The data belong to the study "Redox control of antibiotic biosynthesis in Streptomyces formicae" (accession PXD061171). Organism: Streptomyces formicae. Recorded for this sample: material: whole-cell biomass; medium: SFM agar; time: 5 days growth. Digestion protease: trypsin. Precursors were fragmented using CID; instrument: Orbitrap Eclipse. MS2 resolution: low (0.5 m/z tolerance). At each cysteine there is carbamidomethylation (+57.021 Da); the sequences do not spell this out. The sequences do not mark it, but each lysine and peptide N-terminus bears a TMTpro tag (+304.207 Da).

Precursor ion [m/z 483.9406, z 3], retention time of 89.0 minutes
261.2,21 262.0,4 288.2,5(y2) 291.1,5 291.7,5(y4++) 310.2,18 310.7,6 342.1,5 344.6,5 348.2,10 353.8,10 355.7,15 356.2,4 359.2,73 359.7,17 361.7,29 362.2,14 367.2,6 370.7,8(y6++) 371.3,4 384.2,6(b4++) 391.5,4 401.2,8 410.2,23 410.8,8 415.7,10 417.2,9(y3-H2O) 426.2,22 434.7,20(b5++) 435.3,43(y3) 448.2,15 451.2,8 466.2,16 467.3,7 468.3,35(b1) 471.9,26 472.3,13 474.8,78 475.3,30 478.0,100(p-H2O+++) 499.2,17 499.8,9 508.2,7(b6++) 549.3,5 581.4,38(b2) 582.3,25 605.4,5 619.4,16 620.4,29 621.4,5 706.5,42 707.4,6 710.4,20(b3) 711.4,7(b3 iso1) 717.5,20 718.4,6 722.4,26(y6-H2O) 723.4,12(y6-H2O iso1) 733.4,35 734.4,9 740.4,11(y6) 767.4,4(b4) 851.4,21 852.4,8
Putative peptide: YIEGTFFLR (0.99)
Elemental formula: C64[13C]7H105N13[15N]2O17
Error: +0.8 ppm
Backbone bonds with an ion: 7 of 8
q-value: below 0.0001
Stretches of unproven order: L8-R9